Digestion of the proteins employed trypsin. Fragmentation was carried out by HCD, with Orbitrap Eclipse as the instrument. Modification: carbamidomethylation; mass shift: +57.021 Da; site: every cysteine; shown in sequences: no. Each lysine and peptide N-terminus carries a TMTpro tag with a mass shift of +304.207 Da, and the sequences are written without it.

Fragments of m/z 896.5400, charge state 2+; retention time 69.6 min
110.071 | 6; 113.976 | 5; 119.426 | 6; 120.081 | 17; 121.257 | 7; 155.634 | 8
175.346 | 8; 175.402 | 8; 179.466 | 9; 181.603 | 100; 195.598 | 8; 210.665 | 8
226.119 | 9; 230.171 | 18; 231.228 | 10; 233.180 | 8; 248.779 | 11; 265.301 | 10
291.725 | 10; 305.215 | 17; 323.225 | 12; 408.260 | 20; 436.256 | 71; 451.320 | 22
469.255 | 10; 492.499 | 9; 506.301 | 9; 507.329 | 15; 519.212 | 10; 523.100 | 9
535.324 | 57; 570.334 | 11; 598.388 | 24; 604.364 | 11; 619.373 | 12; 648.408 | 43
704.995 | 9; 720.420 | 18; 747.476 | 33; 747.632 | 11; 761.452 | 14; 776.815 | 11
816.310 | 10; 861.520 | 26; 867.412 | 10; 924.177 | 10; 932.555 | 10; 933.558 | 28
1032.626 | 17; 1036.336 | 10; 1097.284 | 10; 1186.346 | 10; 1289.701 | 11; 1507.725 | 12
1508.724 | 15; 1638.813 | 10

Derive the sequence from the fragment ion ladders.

The precursor has m/z 896.5400 and charge 2+, which gives a neutral mass of 1791.065 Da.

Beginning at water plus a proton (19.018), read the y ions from the C-terminus:
y1 451.320: +432.302 = K(+304.21)
y2 598.388: +147.068 = F
y3 761.452: +163.064 = Y
MH+ exceeds the last y ion by 1030.62, corresponding to a gap that this step does not resolve

Here is the b series, read from the N-terminus and starting from a proton (1.007):
b1 436.256: +435.249 = M with the terminal +304.21
b2 535.324: +99.068 = V
b3 648.408: +113.084 = L/I
b4 747.476: +99.068 = V
b5 861.520: +114.044 = N
b6 932.555: +71.035 = A

Between the cleavages of b 932.555 and y 761.452, by the precursor mass: 99.07 = V

MVLVNAVYFK, calculated mass 1791.061 Da, is the peptide that was matched. These steps cannot tell L from I.

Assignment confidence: 99%
Fragment assignments:
mz,ion
120.081,imm. F
305.215,intact tag
408.260,a1
436.256,b1
451.320,y1
507.329,a2
535.324,b2
598.388,y2
648.408,b3
747.476,b4
761.452,y3
861.520,b5
932.555,b6